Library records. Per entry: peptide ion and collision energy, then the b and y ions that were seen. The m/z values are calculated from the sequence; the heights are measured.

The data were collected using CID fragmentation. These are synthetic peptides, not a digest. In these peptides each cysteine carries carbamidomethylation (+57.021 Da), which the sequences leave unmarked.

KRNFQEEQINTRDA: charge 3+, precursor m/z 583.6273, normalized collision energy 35
273.661 2% b4(2+)
285.203 3% b2
337.690 7% b5(2+)
345.182 3% y6(2+)
361.183 8% y3
399.246 3% b3
402.212 23% b6(2+)
409.212 3% y7(2+)
462.231 31% y4
466.733 48% b7(2+)
473.733 1% y8(2+)
530.762 44% b8(2+)
538.254 1% y9(2+)
546.315 9% b4
576.274 62% y5
587.304 19% b9(2+)
602.284 1% y10(2+)
644.326 9% b10(2+)
674.373 19% b5
675.818 10% y11(2+)
689.358 100% y6
694.849 3% b11(2+)
772.900 9% b12(2+)
803.416 18% b6
810.890 17% y13(2+)
817.416 52% y7
830.414 3% b13(2+)
932.458 17% b7
946.459 18% y8
1060.517 6% b8
1075.501 8% y9

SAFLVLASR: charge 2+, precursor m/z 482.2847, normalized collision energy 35
159.076 8% b2
175.119 8% y1
262.151 53% y2
306.145 29% b3
333.188 66% y3
403.250 48% y7(2+)
419.229 54% b4
446.272 100% y4
518.297 72% b5
545.341 77% y5
631.381 54% b6
658.425 38% y6
702.419 53% b7
789.451 13% b8
805.493 37% y7

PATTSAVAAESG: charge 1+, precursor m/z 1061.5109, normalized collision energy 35
529.262 8% b6
533.257 1% y6
628.330 26% b7
691.326 3% y8
699.367 26% b8
770.404 38% b9
792.373 3% y9
899.447 100% b10
986.479 74% b11

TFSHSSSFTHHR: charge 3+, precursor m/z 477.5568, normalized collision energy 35
175.119 4% y1
225.122 6% y3(2+)
249.123 8% b2
275.646 2% y4(2+)
312.178 6% y2
336.155 2% b3
349.180 2% y5(2+)
392.696 2% y6(2+)
436.212 3% y7(2+)
441.193 2% b8(2+)
449.237 8% y3
548.258 16% y9(2+)
550.284 4% y4
560.246 3% b5
591.774 100% y10(2+)
628.776 8% b11(2+)
665.308 4% y11(2+)
697.353 1% y5
871.417 2% y7
881.379 1% b8
958.449 2% y8

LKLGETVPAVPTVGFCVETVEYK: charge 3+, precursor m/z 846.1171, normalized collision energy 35
310.176 8% y2
439.219 10% y3
514.242 3% y8(2+)
538.287 5% y4
541.334 1% b5
553.334 1% b11(2+)
587.776 6% y9(2+)
603.858 3% b12(2+)
616.287 3% y10(2+)
639.335 14% y5
642.382 3% b6
653.392 9% b13(2+)
665.821 5% y11(2+)
681.903 5% b14(2+)
716.345 3% y12(2+)
741.451 26% b7
755.437 19% b15(2+)
764.871 100% y13(2+)
768.377 15% y6
814.405 11% y14(2+)
835.453 5% b16(2+)
838.503 3% b8
867.446 9% y7
884.987 2% b17(2+)
898.450 28% y16(2+)
909.540 6% b9
947.985 2% y17(2+)
949.508 10% b18(2+)
998.508 3% y18(2+)
1000.032 6% b19(2+)
1008.609 64% b10
1027.476 16% y8
1049.566 17% b20(2+)
1063.030 2% y19(2+)
1091.540 2% y20(2+)
1105.662 8% b11
1114.088 16% b21(2+)
1148.083 2% y21(2+)
1174.545 14% y9
1195.619 8% b22(2+)
1206.709 4% b12
1231.566 46% y10
1305.778 4% b13
1330.635 2% y11
1362.799 4% b14
1431.682 3% y12
1528.735 8% y13

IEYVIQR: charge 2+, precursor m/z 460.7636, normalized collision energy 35
175.119 3% y1
243.134 45% b2
303.178 6% y2
339.700 3% y5(2+)
404.222 1% y6(2+)
406.197 10% b3
416.262 19% y3
505.266 8% b4
515.330 16% y4
618.350 3% b5
678.393 100% y5
746.408 2% b6
807.436 5% y6

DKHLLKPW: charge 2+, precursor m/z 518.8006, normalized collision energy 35
205.097 10% y1
244.129 12% b2
302.150 55% y2
328.710 2% y5(2+)
368.229 1% b6(2+)
381.188 6% b3
397.240 100% y6(2+)
416.756 6% b7(2+)
430.245 21% y3
461.287 43% y7(2+)
494.272 22% b4
543.329 23% y4
607.356 31% b5
656.413 34% y5
735.451 21% b6
793.472 57% y6
832.504 3% b7

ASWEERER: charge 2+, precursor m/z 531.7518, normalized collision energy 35
159.076 18% b2
175.119 41% y1
295.156 54% y4(2+)
304.162 22% y2
345.156 5% b3
359.678 4% y5(2+)
380.175 3% b6(2+)
444.696 40% b7(2+)
452.717 41% y6(2+)
460.263 58% y3
474.198 19% b4
496.233 40% y7(2+)
589.305 31% y4
603.241 5% b5
718.348 10% y5
759.342 15% b6
888.385 100% b7
904.427 3% y6